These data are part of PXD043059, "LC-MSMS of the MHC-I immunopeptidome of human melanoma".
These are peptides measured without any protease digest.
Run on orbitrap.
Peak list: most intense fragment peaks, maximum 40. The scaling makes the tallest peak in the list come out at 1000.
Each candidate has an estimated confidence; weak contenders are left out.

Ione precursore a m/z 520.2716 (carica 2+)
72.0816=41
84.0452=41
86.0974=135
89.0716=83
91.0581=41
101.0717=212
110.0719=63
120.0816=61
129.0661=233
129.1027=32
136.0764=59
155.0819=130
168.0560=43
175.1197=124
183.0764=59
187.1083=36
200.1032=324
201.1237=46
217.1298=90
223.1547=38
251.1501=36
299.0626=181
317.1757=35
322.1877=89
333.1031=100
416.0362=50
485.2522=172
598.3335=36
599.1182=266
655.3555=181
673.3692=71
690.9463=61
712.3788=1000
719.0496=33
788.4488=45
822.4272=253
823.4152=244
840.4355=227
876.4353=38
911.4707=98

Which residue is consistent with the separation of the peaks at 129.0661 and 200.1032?
The match is alanine (A): gap 71.0371, residue mass 71.0371.

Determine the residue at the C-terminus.
It is arginine (R).

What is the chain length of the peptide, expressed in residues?
Length: 10 residues.

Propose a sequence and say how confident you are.
1. GAAQGGLYFR [secure]

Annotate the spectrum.
imm Q-NH3 84.0452
imm L/I 86.0974
a2 101.0717
imm F 120.0816
b2 129.0661
imm Y 136.0764
y1 175.1197
b3 200.1032
y2 322.1877
y3 485.2522
y4 598.3335
y5 655.3555
y6 712.3788
y7-NH3 823.4152
y7 840.4355
y8 911.4707

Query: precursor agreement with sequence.
A theoretical m/z of 520.2696 puts the error at +3.8 ppm.

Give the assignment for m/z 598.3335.
The peak at m/z 598.3335 is assigned to y4, which represents the last 4 residues (LYFR), charge 1+.

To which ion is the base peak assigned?
m/z 712.3788, ion y6, the last 6 residues (GGLYFR), charge 1+.

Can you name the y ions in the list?
y1, y2, y3, y4, y5, y6, y7 and y8.